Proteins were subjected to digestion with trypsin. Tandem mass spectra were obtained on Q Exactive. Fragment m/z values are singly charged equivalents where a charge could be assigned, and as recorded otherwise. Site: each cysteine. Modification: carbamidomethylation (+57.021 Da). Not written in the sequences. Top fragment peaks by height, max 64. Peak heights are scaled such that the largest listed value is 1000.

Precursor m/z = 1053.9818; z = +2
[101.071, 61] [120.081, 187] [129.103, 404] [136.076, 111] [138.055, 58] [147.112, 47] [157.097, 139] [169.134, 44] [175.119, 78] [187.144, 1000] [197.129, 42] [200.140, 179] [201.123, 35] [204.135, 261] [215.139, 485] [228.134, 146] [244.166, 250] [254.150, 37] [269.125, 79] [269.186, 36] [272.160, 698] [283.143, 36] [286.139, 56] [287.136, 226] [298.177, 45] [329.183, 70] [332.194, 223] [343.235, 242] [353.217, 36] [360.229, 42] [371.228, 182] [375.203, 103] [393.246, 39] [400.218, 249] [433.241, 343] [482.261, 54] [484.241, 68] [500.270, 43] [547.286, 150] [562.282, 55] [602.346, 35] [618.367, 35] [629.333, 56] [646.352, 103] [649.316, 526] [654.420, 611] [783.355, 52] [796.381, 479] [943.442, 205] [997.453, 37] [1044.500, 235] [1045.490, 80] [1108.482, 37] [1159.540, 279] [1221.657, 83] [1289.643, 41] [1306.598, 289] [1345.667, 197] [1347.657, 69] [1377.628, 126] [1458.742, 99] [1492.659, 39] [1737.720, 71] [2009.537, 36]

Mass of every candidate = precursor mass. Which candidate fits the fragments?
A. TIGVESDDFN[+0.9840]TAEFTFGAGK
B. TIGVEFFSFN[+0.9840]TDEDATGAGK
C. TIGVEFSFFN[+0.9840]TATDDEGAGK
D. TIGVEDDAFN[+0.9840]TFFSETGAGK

Pick D, TIGVEDDAFN[+0.9840]TFFSETGAGK. Match counts for b and y ions: 7 for A, 8 for B, 7 for C and 17 for D.

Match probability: 99%
Interpreted peaks:
- 147.11: y1
- 204.14: y2
- 332.19: y4
- 433.24: y5
- 562.28: y6
- 649.32: y7
- 796.38: y8
- 943.44: y9
- 1044.50: y10
- 1159.54: y11
- 1306.60: y12
- 1377.63: y13
- 1492.66: y14
- 215.14: b2
- 272.16: b3
- 371.23: b4
- 500.27: b5
- 129.10: y1-H2O
- 197.13: b2-H2O
- 254.15: b3-H2O
- 353.22: b4-H2O
- 482.26: b5-H2O
- 783.36: b8-H2O
- 187.14: a2
- 244.17: a3
- 343.24: a4
- 157.10: int. GV
- 286.14: int. GVE
- 287.14: int. TGAG
- 120.08: imm F